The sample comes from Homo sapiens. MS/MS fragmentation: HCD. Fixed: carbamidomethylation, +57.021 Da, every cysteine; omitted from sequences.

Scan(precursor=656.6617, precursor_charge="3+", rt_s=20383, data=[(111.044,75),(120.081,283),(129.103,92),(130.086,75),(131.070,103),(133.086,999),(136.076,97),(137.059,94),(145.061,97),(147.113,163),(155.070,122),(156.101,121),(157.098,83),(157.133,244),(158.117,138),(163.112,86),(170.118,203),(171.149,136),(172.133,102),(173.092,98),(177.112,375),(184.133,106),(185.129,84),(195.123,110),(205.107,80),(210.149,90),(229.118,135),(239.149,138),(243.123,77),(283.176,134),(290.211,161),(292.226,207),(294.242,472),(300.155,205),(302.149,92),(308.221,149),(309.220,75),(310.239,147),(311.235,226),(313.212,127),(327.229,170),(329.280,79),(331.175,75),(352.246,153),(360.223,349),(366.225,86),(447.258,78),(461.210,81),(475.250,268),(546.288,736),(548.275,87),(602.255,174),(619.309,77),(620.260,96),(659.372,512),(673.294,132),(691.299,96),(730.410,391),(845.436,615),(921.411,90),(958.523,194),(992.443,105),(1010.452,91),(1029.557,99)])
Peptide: SGSGPAYAFTALDALADGGVK
Est. probability: 0.99
Modified residues: none
Formula: C87H134N22O30
Theoretical neutral mass: 1966.9636 Da
Error: -0.2 ppm
Protein match: Pyrroline-5-carboxylate reductase 1, mitochondrial (PYCR1, P32322)
Neutral mass: 1966.963 Da
Order not fixed by the main ion series: S1-G2, S3-A8, F9-T10, G18-V20
Fragment ions: F immonium at 120.081, y_1-H2O at 129.103, y_1-NH3 at 130.086, Y immonium at 136.076, b_2 at 145.061, y_1 at 147.113, internal GV at 157.098, internal AL-CO at 157.133, internal TA at 173.092, internal AL at 185.129, internal LD at 229.118, internal ALD at 300.155, y_4 at 360.223, y_5 at 475.250, y_6 at 546.288, b_7-H2O at 602.255, y_7 at 659.372, b_8-H2O at 673.294, b_8 at 691.299, y_8 at 730.410, y_9 at 845.436, b_10-H2O at 921.411, y_10 at 958.523, b_11-H2O at 992.443, b_11 at 1010.452, y_11 at 1029.557